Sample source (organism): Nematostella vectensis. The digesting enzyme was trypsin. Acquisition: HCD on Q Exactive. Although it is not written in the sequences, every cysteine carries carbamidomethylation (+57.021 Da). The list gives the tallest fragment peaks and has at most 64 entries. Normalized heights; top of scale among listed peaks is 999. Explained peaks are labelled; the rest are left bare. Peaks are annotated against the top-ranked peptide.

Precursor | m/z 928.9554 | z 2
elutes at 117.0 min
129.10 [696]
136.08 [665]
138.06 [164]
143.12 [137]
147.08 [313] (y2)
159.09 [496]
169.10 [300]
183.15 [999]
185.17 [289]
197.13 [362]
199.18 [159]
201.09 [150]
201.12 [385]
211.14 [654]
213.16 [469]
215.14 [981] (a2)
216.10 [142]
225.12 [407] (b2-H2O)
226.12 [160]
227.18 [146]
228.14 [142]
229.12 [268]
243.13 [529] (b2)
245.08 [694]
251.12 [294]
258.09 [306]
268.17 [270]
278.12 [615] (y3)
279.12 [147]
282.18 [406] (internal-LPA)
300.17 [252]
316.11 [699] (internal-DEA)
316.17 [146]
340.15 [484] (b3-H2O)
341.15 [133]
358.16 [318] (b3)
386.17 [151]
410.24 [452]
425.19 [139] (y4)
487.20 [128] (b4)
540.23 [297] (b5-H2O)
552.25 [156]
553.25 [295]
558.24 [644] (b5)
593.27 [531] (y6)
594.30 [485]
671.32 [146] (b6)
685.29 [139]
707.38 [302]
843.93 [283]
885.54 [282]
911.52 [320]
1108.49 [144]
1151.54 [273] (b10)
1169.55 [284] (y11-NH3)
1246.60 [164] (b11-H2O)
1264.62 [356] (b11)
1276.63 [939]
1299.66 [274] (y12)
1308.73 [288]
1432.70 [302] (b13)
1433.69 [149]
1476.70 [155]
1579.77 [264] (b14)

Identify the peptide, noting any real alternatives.
ELDEAIQNTHLPAFMGA
Confidence in the match: 99%

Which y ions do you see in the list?
y2, y3, y4, y6 and y12.

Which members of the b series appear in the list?
b2, b3, b4, b5, b6, b10, b11, b13 and b14.